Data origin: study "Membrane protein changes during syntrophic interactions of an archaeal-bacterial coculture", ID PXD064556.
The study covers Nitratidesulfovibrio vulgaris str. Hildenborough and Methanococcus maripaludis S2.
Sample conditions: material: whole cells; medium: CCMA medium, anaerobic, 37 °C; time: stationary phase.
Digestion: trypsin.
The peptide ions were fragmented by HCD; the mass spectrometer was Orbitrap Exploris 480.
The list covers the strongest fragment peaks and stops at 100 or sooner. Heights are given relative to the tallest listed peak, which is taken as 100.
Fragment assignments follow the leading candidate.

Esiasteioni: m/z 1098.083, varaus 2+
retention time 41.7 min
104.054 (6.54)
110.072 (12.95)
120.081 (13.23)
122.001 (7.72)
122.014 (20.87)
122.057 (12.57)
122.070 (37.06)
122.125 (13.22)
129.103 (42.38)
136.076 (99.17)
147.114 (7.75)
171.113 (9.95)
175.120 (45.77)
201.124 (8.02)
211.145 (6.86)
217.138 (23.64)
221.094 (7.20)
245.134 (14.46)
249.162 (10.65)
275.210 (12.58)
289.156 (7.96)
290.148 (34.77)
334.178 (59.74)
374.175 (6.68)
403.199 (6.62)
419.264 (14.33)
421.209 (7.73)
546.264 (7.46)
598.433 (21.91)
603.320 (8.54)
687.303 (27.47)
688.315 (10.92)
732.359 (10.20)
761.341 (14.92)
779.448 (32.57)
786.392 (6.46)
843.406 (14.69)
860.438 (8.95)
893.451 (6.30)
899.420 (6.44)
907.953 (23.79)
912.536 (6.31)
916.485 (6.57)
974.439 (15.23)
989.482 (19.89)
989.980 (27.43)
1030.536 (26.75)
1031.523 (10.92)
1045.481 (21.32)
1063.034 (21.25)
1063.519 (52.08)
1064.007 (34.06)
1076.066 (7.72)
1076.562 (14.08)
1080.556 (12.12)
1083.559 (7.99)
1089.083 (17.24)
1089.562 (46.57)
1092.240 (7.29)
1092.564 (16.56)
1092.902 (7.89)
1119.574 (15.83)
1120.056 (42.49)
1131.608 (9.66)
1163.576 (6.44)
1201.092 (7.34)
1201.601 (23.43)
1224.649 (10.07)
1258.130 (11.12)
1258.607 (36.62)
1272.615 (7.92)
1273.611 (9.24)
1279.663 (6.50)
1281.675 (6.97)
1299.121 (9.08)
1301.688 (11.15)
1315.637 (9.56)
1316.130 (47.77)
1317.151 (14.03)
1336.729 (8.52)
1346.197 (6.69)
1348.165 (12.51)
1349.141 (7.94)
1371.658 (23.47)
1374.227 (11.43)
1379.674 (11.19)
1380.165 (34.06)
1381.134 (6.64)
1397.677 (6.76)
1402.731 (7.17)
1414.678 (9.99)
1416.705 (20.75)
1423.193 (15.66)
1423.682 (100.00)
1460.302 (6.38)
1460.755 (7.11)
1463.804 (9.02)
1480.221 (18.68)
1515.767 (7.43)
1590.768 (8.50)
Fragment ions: 120.081 is Imm-F, 175.120 is y1, 603.320 is b5, 732.359 is b6, 779.448 is y7, 786.392 is b7-NH3, 916.485 is b8, 1089.083 is p-H2O²⁺, 1089.562 is p-NH3²⁺, 1279.663 is y12, 1301.688 is b12, 1416.705 is b13, 1463.804 is y14, 1515.767 is b14
Rank 1: FALRDEALTAVNDVSFTLGR - 90%
Molecular formula: C97H155N27O31
Intensity explained: 14%
Backbone bonds with an ion: 7 of 19
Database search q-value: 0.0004
Organism: Nitratidesulfovibrio vulgaris
Stretches of unproven order: F1-D5, A7-L8, T9-N12, S15-G19